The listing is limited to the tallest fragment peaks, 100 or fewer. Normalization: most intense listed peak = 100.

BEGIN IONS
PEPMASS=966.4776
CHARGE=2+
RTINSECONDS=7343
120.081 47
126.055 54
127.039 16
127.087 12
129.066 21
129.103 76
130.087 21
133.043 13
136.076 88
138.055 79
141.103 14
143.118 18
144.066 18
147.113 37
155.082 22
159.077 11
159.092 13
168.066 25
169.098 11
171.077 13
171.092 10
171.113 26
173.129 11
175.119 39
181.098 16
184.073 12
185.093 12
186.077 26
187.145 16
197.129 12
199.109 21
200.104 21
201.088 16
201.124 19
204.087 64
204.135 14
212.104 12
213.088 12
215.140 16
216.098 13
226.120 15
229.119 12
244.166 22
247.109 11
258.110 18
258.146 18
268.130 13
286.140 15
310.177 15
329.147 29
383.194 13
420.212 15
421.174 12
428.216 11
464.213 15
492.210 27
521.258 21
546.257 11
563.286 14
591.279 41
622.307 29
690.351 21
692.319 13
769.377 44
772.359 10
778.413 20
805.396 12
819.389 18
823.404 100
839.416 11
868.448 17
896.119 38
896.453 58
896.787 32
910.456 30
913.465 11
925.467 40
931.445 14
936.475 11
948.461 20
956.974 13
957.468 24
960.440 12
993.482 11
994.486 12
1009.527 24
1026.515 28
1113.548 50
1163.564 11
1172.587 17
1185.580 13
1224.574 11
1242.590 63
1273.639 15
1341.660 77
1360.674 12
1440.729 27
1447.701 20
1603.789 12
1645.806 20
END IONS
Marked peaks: 147.11 = y(1), 420.21 = y(3), 521.26 = y(4), 622.31 = y(5), 769.38 = y(6), 868.45 = y(7), 925.47 = y(8), 1026.52 = y(9), 1113.55 = y(10), 1242.59 = y(11), 1341.66 = y(12), 1440.73 = y(13), 1603.79 = y(14), 129.07 = b(2), 200.10 = b(3), 329.15 = b(4), 492.21 = b(5), 591.28 = b(6), 690.35 = b(7), 819.39 = b(8), 1163.56 = b(12), 129.10 = y(1)-H2O, 130.09 = y(1)-NH3, 1224.57 = y(11)-H2O, 464.21 = a(5), 563.29 = a(6), 957.47 = prec-H2O++, 258.11 = internal GAE, 258.15 = internal TGV, 421.17 = internal GAEY, 120.08 = imm(F), 136.08 = imm(Y)
Hits:
1. AGAEYVVESTGVFTTTD[Carbamidomethyl]K: moderate, 75%

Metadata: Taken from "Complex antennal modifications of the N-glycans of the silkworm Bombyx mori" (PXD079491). Biological source: Bombyx mori. The study characterises the N-glycome and N-glycoproteome of the silkworm Bombyx mori larvae and pupae, including virus-susceptible and virus-resistant strains, and finds glucuronylated and phosphorylcholine-modified glycans. The deposited run is a HILIC-enriched tryptic glycopeptide sample used to identify which proteins carry these glycans. Digested with trypsin. Note that the data were acquired on Q Exactive HF with HCD fragmentation.